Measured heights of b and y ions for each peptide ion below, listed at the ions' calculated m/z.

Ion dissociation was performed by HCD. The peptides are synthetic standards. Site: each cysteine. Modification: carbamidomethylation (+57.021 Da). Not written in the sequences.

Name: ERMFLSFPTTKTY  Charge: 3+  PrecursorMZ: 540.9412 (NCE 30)
[182.081,61] "y1+"
[209.099,2] "b3++"
[282.634,5] "b4++"
[283.129,24] "y2+"
[286.151,8] "b2+"
[307.163,1] "y5++"
[339.176,11] "b5++"
[355.690,999] "y6++"
[382.692,44] "b6++"
[411.224,50] "y3+"
[417.191,11] "b3+"
[429.224,65] "y7++"
[456.226,11] "b7++"
[504.752,2] "b8++"
[512.271,78] "y4+"
[564.260,68] "b4+"
[613.319,95] "y5+"
[677.344,79] "b5+"
[710.372,399] "y6+"
[720.371,14] "b12++"
[764.376,286] "b6+"
[857.440,14] "y7+"
[911.444,196] "b7+"
[944.472,8] "y8+"
[1109.545,1] "b9+"
[1210.593,2] "b10+"

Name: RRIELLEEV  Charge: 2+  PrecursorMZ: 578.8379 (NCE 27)
[118.086,72] "y1+"
[247.129,170] "y2+"
[278.172,101] "b4++"
[334.714,40] "b5++"
[391.256,122] "b6++"
[455.777,769] "b7++"
[520.298,999] "b8++"
[555.336,122] "b4+"
[910.547,71] "b7+"

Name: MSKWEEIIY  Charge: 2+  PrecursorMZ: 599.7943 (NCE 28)
[182.081,752] "y1+"
[219.080,27] "b2+"
[295.165,433] "y2+"
[347.175,34] "b3+"
[396.173,74] "b6++"
[408.249,6] "y3+"
[452.715,166] "b7++"
[509.257,26] "b8++"
[533.254,49] "b4+"
[537.292,5] "y4+"
[662.297,66] "b5+"
[791.339,361] "b6+"
[852.414,3] "y6+"
[904.423,999] "b7+"
[980.509,25] "y7+"
[1017.507,227] "b8+"
[1067.541,35] "y8+"

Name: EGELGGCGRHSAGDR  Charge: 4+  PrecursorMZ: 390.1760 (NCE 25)
[175.119,23] "y1+"
[187.071,26] "b2+"
[253.122,7] "y5++"
[339.154,36] "y9+++"
[347.167,38] "y3+"
[358.162,109] "y10+++"
[377.169,999] "y11+++"
[414.863,222] "y12+++"
[418.204,32] "y4+"
[428.213,66] "y8++"
[429.198,10] "b4+"
[457.878,7] "y13+++"
[476.885,29] "y14+++"
[505.237,43] "y5+"
[508.228,63] "y9++"
[536.739,44] "y10++"
[565.249,153] "y11++"
[621.791,20] "y12++"
[642.295,14] "y6+"